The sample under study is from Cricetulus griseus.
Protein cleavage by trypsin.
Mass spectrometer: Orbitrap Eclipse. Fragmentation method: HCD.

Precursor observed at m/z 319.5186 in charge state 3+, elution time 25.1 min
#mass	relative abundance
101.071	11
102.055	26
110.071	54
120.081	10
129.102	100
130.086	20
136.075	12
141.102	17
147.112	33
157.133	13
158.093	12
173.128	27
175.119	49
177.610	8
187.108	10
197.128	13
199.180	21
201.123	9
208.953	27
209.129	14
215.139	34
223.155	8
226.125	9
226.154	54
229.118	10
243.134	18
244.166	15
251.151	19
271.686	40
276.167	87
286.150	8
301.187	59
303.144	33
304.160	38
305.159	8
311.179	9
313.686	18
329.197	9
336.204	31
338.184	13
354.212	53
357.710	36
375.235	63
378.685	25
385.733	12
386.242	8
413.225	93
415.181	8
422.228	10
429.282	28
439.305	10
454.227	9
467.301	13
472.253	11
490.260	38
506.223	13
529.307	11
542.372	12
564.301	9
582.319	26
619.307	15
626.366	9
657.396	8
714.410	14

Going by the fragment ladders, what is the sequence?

Precursor m/z 319.5186, charge 3+, neutral mass 955.534 Da.

Here is the y series, read from the C-terminus and starting from water plus a proton (19.018):
y1 147.112: +128.094 = K
y2 244.166: +97.054 = P
y3 301.187: +57.021 = G
y4 429.282: +128.095 = K
y5 542.372: +113.090 = L/I
y6 657.396: +115.024 = D
y7 714.410: +57.014 = G
Subtracting the last y ion from MH+: 242.13 = a gap (could be E + L/I, or K + N, in either order)

From a start of one proton (1.007), the b ions read from the N-terminal end:
b2 243.134: +242.127 = a gap (could be E + L/I, or K + N, in either order)
b4 415.181: +172.047 = a gap (could be D + G, in either order)

Combined: (242.127 Da)GDLKGPK. These steps give only the mass of each gap. L is written for L/I.

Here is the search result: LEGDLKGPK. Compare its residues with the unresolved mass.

LE weighs 242.127, for the gap of 242.127.
Calculated mass 955.534 Da; observed 955.534 Da.

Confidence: 99%
Peak assignments:
- 147.11: y1
- 244.17: y2
- 301.19: y3
- 429.28: y4
- 542.37: y5
- 271.69: y5^2
- 657.40: y6
- 329.20: y6^2
- 714.41: y7
- 357.71: y7^2
- 422.23: y8^2
- 243.13: b2
- 415.18: b4
- 129.10: y1-H2O
- 130.09: y1-NH3
- 413.23: y8-H2O^2
- 215.14: a2
- 102.06: Imm-E
Likely interfering peptide: KPQLDVTR, charge 3, m/z 319.52; its peaks: y1 175.12, b2 226.15, y2 276.17, b3 354.21, y3 375.24, y4 490.26, b5 582.32